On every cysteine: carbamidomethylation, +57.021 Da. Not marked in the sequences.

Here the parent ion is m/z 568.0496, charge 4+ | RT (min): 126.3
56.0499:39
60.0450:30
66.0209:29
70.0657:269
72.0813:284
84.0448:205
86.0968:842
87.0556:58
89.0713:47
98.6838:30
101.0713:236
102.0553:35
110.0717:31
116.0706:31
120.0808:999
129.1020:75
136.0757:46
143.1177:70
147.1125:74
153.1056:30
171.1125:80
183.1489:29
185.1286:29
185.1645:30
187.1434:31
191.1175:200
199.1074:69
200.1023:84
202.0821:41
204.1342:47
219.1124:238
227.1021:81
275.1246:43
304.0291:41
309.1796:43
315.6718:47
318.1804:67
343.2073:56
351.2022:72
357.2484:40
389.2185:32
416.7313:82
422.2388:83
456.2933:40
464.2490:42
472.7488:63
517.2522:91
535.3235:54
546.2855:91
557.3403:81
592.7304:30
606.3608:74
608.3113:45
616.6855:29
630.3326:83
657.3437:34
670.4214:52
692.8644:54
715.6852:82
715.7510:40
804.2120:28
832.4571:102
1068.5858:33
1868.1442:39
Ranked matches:
#1 HHEILLSNFFAQPEALAFGK (0.99)
Modified residues: none
Theoretical neutral mass: 2268.1691 Da
Precursor mass error: +0.1 ppm
Matched intensity: 73%
Cleavages seen: 12 of 19
Measured neutral mass: 2268.169 Da
Order not fixed by the main ion series: E3-I4, L6-N8, F10-Q12, P13-E14
Fragment ions: 147.11 = y1; 204.13 = y2; 351.20 = y3; 422.24 = y4; 535.32 = y5; 606.36 = y6; 832.46 = y8; 416.73 = y8++; 275.12 = b2; 517.25 = b4; 630.33 = b5; 315.67 = b5++; 472.75 = b8++; 546.29 = b9++; 129.10 = y1-H2O; 185.13 = int AL; 191.12 = int FA-CO; 199.11 = int PE-CO; 200.10 = int AQ; 202.08 = int SN; 219.11 = int FA; 227.10 = int PE; 389.22 = int LAFG; 60.05 = S immonium; 70.07 = P immonium; 84.04 = E-H2O immonium; 86.10 = L/I immonium; 87.06 = N immonium; 101.07 = Q immonium; 102.06 = E immonium; 110.07 = H immonium; 120.08 = F immonium

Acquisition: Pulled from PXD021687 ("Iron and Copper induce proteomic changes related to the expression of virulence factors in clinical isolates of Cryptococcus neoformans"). The sample is from Cryptococcus neoformans VNI. The sample: strain: clinical isolate 2807 (VNI); material: cytoplasmic protein extract of yeast cells; medium: minimal medium. Protease for the digest: trypsin. The peptides were measured on Q Exactive HF.